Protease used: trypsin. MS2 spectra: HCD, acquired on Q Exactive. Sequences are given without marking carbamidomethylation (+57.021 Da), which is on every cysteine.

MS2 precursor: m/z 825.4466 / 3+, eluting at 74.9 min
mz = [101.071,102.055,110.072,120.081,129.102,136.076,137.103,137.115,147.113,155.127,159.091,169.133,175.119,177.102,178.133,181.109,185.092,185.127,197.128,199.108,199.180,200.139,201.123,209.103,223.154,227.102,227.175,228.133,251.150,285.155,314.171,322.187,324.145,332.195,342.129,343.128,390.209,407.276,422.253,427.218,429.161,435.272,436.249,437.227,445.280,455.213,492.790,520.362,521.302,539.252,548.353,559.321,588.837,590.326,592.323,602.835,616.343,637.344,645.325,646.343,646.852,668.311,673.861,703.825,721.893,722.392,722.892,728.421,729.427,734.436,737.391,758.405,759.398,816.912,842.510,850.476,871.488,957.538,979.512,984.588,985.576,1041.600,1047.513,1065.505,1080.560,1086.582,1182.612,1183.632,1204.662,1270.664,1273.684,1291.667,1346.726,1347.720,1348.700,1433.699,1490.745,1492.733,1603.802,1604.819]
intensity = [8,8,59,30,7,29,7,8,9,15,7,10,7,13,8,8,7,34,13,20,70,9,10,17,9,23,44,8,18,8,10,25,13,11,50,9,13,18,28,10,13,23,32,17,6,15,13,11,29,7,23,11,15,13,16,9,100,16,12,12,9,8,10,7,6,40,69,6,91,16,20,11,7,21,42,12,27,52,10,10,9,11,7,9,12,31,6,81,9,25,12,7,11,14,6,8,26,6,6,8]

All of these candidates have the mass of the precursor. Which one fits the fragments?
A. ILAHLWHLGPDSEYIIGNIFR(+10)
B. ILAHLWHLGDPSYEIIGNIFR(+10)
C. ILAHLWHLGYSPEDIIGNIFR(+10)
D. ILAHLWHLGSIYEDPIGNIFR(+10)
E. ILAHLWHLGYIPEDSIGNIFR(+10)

Answer: C
b and y ions with a match: 19 for A, 19 for B, 28 for C, 18 for D and 20 for E.

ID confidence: 99%
Peak annotations: y1 +R(+10) (185.127), y2 +F (332.195), y3 +I (445.280), y4 +N (559.321), y5 +G (616.343), y6 +I (729.427), y7 +I (842.510), y8 +D (957.538), y9 +E (1086.582), y10 +P (1183.632), y10 2+ (592.323), y11 +S (1270.664), y13 +GY (1490.745), b2 +IL (227.175), b4 +AH (435.272), b5 +L (548.353), b6 +W (734.436), b7 +H (871.488), b7 2+ (436.249), b8 +L (984.588), b8 2+ (492.790), b9 +G (1041.600), b9 2+ (521.302), b10 +Y (1204.662), b10 2+ (602.835), b11 2+ +S (646.343), b13 2+ +PE (759.398), b14 2+ +D (816.912), y18-NH3 2+ (1080.560), b11-H2O (1273.684), b11-H2O 2+ (637.344), a2 (199.180), a4 (407.276), a5 (520.362), int(AH-CO) (181.109), int(SP) (185.092), int(PE-CO) (199.108), int(NI-CO) (200.139), int(AH) (209.103), int(HL-CO) (223.154), int(PE) (227.102), int(NI) (228.133), int(HL) (251.150), int(IGN) (285.155), int(LAH) (322.187), int(WH) (324.145), int(PED) (342.129), int(SPED) (429.161), int(HLW) (437.227), int(PEDI) (455.213), E immonium (102.055), H immonium (110.072), F immonium (120.081), Y immonium (136.076), W immonium (159.091)